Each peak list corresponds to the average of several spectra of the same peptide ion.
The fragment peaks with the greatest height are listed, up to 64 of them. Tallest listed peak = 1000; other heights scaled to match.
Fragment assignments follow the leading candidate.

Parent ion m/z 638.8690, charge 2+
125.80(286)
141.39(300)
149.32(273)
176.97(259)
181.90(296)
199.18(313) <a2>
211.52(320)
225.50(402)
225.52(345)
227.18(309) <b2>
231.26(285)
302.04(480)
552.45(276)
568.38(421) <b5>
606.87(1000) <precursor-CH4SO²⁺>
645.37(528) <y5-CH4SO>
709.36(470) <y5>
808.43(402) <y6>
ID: LLNKVHHLM(+15.99)R (0.90)
Formula: C56H97N19O13S | Intensity explained: 49% | Bonds covered: 3 of 9 | Source protein: Arabinose 5-phosphate isomerase GutQ (gutQ, P17115) | Residues: 195-204 | Species: Escherichia coli

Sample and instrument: The sample derives from Escherichia coli. The fragmentation method was HCD.